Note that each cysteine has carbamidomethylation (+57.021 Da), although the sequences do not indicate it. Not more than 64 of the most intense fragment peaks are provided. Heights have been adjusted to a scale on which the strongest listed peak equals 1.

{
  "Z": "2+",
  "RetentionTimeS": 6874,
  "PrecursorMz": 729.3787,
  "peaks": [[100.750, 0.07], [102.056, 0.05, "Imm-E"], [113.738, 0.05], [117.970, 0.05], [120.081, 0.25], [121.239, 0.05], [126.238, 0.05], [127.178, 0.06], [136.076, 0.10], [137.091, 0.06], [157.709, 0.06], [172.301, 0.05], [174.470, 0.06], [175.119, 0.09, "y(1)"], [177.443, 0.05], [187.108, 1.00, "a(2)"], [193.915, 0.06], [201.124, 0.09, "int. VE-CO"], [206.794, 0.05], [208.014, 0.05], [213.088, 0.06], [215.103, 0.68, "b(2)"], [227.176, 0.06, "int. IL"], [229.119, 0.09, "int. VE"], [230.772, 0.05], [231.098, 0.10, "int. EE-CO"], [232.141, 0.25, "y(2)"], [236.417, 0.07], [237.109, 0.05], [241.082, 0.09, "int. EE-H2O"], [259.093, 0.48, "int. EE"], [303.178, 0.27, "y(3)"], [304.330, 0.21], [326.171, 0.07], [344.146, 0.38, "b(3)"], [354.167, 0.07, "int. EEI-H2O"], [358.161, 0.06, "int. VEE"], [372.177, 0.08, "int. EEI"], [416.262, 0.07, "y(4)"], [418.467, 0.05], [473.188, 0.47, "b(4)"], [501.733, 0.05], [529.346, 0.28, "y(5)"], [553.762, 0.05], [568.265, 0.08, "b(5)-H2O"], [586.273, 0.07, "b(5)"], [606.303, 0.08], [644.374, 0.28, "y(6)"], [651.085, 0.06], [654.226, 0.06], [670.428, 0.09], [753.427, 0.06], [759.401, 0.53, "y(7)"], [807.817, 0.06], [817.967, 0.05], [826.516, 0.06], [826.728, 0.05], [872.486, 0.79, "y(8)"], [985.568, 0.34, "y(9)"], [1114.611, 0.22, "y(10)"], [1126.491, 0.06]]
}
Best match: DVEEILDDLIAGR, confident
Molecular formula: C62H104N16O24 | Mass error: +1.3 ppm | Intensity explained: 74% | Bonds covered: 11 of 12 | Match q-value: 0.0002

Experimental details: Digestion of the proteins employed trypsin. Acquired on Q Exactive.